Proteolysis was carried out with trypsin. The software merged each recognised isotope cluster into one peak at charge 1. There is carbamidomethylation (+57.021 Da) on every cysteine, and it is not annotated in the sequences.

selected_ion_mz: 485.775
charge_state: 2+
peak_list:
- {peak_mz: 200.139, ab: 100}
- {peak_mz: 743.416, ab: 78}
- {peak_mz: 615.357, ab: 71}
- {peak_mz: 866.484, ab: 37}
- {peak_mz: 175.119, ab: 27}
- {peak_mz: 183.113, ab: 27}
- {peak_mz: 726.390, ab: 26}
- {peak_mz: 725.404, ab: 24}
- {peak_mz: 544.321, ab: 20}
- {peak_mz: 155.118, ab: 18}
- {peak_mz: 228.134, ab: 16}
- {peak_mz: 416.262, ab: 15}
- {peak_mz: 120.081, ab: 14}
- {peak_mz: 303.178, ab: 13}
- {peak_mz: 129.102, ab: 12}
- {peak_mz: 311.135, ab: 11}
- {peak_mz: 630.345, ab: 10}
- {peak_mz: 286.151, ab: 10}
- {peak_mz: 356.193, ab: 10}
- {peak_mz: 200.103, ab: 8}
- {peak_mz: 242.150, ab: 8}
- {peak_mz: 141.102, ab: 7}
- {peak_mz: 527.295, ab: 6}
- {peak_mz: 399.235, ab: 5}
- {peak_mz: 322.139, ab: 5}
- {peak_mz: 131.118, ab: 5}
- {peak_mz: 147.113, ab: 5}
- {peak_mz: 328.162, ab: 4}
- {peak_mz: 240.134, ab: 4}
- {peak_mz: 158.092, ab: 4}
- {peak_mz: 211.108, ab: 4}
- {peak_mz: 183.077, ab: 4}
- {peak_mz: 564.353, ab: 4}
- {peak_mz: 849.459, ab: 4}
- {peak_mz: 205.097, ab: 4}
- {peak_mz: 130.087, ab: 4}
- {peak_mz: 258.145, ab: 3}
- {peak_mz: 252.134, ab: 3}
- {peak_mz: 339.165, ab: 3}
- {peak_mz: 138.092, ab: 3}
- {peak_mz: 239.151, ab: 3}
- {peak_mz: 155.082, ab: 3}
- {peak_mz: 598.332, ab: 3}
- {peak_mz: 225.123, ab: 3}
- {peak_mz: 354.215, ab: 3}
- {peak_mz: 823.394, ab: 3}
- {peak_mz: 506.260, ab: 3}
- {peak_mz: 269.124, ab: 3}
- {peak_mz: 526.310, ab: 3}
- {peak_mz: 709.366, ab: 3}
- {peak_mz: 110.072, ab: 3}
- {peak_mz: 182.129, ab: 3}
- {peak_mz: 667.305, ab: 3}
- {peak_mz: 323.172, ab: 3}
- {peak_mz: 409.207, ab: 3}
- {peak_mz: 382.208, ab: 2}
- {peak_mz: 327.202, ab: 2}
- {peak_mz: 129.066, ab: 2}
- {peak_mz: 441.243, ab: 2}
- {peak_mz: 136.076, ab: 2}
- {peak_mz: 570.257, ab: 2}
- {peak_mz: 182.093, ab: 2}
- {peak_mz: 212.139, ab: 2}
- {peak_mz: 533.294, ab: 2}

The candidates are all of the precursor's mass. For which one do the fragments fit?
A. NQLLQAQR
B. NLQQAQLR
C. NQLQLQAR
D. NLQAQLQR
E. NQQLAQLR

D.

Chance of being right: 0.99
Assigned peaks:
200.139: a2
743.416: y6
615.357: y5
175.119: y1
726.390: y6-17
544.321: y4
228.134: b2
416.262: y3
303.178: y2
286.151: y2-17
356.193: b3
200.103: internal QA
242.150: internal LQ
527.295: y4-17
399.235: y3-17
328.162: internal QAQ
158.092: y1-17
211.108: b2-17
339.165: b3-17
598.332: y5-17
526.310: y4-18
441.243: internal LQAQ